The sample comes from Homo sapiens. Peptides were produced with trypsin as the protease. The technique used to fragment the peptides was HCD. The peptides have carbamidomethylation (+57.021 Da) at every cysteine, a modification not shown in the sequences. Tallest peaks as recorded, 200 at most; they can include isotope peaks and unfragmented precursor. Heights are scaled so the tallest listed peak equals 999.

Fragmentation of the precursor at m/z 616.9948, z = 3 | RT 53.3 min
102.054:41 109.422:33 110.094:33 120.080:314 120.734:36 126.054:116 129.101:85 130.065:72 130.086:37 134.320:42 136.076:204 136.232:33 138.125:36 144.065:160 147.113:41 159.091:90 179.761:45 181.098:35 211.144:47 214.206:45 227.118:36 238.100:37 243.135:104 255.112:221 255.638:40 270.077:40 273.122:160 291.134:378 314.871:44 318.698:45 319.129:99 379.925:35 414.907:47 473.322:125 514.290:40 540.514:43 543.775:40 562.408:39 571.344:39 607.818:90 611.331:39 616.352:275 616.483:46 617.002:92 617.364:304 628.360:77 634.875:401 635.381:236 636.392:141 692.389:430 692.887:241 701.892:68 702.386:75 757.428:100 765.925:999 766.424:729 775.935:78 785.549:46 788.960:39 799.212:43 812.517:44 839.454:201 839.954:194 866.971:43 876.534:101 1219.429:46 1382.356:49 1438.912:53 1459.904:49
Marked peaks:
- 147.113: y1
- 473.322: y4
- 636.392: y5
- 318.698: y5++
- 634.875: y10++
- 692.389: y11++
- 765.925: y12++
- 839.454: y13++
- 319.129: b2
- 129.101: y1-H2O
- 130.086: y1-NH3
- 144.065: a1
- 291.134: a2
- 102.054: imm. E
- 120.080: imm. F
- 136.076: imm. Y
- 635.381: y10++ iso1
- 692.887: y11++ iso1
- 766.424: y12++ iso1
- 839.954: y13++ iso1
Proposed peptide: (ac)-EFFDLRLSYYGLRK [99%]
Chemical formula: C88H129N21O23; Calculated mass: 1847.9570 Da; Backbone bonds with an ion: 7 of 13; Protein: DNA topoisomerase 2-beta (TOP2B, Q02880); Residues: 1042-1055; Neutral mass: 1847.963 Da; Order not shown by the fragments: L5-Y9, G11-R13